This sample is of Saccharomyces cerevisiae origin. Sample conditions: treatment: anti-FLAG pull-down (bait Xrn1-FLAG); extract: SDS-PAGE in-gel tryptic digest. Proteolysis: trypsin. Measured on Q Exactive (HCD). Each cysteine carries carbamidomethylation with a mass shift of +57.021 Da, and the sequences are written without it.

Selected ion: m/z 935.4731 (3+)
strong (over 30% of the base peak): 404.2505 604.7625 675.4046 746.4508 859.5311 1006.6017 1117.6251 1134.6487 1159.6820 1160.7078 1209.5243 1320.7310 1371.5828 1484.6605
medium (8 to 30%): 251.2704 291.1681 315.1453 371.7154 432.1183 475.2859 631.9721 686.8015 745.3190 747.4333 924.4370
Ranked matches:
- LQNDKFM[Oxidation]DEAYIWQFLASLALSGK 0.90
Mods: oxidation on M7
Elemental formula: C129H194N30O38S
Monoisotopic mass: 2803.3891 Da
Precursor error: +3.0 ppm
Bonds covered: 11 of 23
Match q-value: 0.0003
Organism: Saccharomyces cerevisiae
Precursor neutral mass: 2803.397 Da
Peak annotations: {"y(3)+": 291.1681, "y(4)+": 404.2505, "y(5)+": 475.2859, "y(7)+": 675.4046, "y(8)+": 746.4508, "y(9)+": 859.5311, "y(10)+": 1006.6017, "y(11)+": 1134.6487, "y(12)+": 1320.7310, "b(10)++": 604.7625, "b(11)+": 1371.5828, "b(12)+": 1484.6605, "y(11)-NH3+": 1117.6251, "WQ internal": 315.1453}